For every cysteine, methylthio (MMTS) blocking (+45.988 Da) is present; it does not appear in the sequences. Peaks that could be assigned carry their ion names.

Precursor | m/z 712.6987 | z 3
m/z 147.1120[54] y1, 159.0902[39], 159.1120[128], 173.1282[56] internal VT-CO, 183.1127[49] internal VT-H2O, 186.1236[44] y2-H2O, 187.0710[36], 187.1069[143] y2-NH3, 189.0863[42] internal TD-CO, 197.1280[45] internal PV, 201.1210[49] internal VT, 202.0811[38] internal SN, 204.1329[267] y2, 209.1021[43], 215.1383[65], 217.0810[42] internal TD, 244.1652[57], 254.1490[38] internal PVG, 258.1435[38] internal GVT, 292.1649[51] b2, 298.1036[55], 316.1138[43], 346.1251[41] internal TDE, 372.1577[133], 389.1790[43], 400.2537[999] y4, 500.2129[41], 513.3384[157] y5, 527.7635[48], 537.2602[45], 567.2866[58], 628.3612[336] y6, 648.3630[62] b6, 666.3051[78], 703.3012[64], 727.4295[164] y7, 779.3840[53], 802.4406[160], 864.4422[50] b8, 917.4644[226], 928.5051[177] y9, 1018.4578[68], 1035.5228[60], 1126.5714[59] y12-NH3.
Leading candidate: YKGVTVTDESGASNVDIPVGK
Reliability: confident, 99%
Mods: none | Formula: C92H150N24O34 | Precursor mass error: -0.2 ppm | Share of listed intensity explained: 66% | Bonds covered: 10 of 20 | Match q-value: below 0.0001 | From protein: Protein DOM34 (DOM34, P33309) | Organism: Saccharomyces cerevisiae | Residues the ladder does not order: Y1-K2, G3-V6, T7-D8, E9-A12, S13-N14, P18-V19

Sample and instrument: The biological source of the sample is Saccharomyces cerevisiae. Sample details: material: whole cell lysate, affinity pulldown eluate; medium: YPD; time: mid-exponential phase. Digestion was done with trypsin. Note that the instrument was Q Exactive.